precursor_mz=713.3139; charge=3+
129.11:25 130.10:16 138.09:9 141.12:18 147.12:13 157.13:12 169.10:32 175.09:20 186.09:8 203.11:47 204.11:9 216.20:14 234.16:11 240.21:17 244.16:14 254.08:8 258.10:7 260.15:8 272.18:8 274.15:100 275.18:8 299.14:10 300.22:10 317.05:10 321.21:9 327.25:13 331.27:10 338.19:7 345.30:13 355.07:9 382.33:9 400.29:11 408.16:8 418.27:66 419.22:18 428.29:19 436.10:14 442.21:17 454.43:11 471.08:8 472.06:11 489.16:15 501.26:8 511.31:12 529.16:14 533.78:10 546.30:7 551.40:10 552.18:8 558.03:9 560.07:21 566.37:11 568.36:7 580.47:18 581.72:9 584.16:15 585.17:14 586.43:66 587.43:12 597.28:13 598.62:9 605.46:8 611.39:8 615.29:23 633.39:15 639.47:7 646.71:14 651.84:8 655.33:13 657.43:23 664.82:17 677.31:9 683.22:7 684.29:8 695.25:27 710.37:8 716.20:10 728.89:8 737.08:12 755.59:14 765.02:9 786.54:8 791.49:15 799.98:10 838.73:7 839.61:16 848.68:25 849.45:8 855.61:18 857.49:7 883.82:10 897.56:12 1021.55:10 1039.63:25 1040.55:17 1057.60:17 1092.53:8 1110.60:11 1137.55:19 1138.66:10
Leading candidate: SDAAPAASDSKPSS[Phospho]AEPAPSSK
Confidence in the match: likely
Runners-up: SDAAPAASDS[Phospho]KPSSAEPAPSSK, long shot; SDAAPAASDSKPS[Phospho]SAEPAPSSK, long shot
Protein match: Brain acid soluble protein 1 (Basp1, Q91XV3)
Peak identities for the first candidate:
y1-H2O+: 129.11
y1+: 147.12
a2+: 175.09
b2-NH3+: 186.09
b2+: 203.11
y2-H2O+: 216.20
y2+: 234.16
b3+: 274.15
y3+: 321.21
y4-H2O+: 400.29
y4+: 418.27
y4+ isotope: 419.22
b5+: 442.21
y5+: 489.16
b11++: 501.26
y6-H2O+: 568.36
y6+: 586.43
y6+ isotope: 587.43
y12++: 633.39
y15-H3PO4++: 728.89
y18++: 897.56
y11+: 1137.55
y11+ isotope: 1138.66

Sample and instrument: In terms of species, the sample is from Mus musculus. MS instrument: Orbitrap Fusion Lumos. MS2 resolution: low (0.5 m/z tolerance).